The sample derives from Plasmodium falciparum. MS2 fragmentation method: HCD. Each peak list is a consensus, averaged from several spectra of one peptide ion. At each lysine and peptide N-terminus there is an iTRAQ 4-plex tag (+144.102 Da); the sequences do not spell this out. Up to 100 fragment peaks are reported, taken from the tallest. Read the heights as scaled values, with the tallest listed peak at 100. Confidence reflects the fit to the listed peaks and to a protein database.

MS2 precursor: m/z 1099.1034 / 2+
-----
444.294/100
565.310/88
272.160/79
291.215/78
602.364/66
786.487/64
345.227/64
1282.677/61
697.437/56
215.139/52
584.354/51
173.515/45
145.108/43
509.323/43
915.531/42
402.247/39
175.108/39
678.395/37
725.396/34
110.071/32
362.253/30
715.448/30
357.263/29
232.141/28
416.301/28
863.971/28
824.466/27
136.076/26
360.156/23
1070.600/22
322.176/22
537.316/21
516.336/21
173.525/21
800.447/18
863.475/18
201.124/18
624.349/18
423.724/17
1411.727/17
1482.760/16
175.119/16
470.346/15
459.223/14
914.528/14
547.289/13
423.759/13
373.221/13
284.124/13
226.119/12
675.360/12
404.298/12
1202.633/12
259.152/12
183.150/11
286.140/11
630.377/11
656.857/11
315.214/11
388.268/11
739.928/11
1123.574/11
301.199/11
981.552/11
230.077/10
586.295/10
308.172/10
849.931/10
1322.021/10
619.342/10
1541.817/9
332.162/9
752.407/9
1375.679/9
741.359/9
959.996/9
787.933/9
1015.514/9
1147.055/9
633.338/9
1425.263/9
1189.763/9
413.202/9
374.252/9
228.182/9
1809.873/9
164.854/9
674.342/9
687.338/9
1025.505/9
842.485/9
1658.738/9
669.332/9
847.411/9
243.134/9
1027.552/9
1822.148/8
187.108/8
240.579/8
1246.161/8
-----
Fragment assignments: 145.108 (intact tag) | 201.124 (internal SL) | 232.141 (b1) | 272.160 (internal ASL) | 291.215 (y1) | 345.227 (b2) | 360.156 (internal PDF) | 362.253 (y2) | 416.301 (a3) | 444.294 (b3) | 459.223 (internal PDFV) | 509.323 (y3) | 584.354 (b5-H2O) | 602.364 (b5) | 624.349 (y4) | 633.338 (y10-NH3^2) | 697.437 (b6-H2O) | 715.448 (b6) | 725.396 (y5) | 786.487 (b7) | 824.466 (y6) | 915.531 (b8) | 1070.600 (y8) | 1282.677 (y10) | 1411.727 (y11) | 1482.760 (y12)
Plausible peptides: {"SLVASLAEPDFVVTDFAK": 0.99}
Theoretical neutral mass: 2196.1922 Da